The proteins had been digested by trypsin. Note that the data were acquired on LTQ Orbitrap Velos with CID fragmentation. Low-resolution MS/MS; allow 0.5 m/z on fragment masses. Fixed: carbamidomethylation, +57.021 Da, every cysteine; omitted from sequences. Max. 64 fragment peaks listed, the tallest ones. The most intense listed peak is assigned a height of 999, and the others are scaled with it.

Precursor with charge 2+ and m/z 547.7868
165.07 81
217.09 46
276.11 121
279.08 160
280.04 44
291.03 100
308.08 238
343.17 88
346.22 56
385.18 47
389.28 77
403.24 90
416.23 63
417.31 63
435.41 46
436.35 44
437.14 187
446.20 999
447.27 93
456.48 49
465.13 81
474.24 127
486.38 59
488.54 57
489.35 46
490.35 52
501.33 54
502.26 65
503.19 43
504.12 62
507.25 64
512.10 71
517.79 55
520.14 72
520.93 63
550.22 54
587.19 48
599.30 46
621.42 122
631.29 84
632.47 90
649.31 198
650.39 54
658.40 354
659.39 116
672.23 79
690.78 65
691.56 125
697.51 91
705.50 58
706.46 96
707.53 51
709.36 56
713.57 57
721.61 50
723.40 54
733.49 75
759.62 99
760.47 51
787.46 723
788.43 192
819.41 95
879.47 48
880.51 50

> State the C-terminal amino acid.
Residue: arginine (R).

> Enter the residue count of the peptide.
Residues: 9.

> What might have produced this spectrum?
FCELVGITR
Certainty: 0.99

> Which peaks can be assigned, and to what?
y2 276.11 | y3 389.28 | y4 446.20 | y6 658.40 | y7 787.46 | y8^2 474.24 | b2 308.08 | b3 437.14 | b4 550.22 | b5 649.31 | b7 819.41 | b2-NH3 291.03 | b5-H2O 631.29 | y4 iso1 447.27 | b5 iso1 650.39 | y6 iso1 659.39 | y7 iso1 788.43